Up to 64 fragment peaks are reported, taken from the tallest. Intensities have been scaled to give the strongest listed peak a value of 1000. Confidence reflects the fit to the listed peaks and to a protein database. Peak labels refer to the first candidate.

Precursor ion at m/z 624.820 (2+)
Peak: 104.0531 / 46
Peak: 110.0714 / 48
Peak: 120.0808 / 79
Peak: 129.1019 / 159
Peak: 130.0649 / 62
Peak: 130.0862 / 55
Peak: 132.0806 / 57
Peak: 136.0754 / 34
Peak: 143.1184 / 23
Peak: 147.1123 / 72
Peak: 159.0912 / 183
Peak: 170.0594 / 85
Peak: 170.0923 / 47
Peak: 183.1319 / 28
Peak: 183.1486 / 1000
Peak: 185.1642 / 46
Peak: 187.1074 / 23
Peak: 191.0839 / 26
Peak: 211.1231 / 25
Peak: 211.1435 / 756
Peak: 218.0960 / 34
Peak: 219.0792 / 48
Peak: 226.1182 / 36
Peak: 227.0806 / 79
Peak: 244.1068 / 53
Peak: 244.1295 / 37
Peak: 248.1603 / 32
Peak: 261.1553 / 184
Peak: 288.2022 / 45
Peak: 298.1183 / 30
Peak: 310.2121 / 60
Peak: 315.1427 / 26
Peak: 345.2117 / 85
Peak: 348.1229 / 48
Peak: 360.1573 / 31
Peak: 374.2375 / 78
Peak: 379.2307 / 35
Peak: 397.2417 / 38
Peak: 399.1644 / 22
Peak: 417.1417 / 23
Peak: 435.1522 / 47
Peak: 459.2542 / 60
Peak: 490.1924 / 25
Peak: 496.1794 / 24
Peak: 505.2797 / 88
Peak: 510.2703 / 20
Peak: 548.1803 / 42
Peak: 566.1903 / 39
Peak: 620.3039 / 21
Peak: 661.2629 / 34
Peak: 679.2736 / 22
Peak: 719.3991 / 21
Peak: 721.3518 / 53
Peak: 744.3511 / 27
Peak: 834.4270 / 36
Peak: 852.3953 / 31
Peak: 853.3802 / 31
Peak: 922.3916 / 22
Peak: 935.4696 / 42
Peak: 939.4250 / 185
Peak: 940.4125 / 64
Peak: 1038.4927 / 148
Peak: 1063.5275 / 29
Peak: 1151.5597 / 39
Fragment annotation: 104.05 [immonium M], 129.10 [y1-H2O], 130.09 [y1-NH3], 147.11 [y1], 183.15 [a2], 187.11 [VS internal], 191.08 [SM-CO internal], 211.14 [b2], 219.08 [SM internal], 244.13 [y2-NH3], 261.16 [y2], 310.21 [b3], 348.12 [MTD internal], 360.16 [DML internal], 374.24 [y3], 379.23 [b4-H2O], 397.24 [b4], 435.15 [SMTD internal], 505.28 [y4], 510.27 [b5-H2O], 620.30 [y5], 721.35 [y6], 744.35 [b7], 852.40 [y7], 922.39 [y8-NH3], 939.43 [y8], 1038.49 [y9]
Peptide: PLVSMTDMLNK (0.99)
PTMs: none; Backbone bonds with an ion: 9 of 10; Order not fixed by the main ion series: P1-L2
Looks chimeric with: WGATDFINPTK, charge 2, m/z 625.32; its peaks: 244.11 [b2], 248.16 [y2], 315.14 [b3], 345.21 [y3], 459.25 [y4], 834.43 [y7]

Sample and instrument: The protease used was trypsin. For these measurements the instrument was Q Exactive and fragmentation was done by HCD.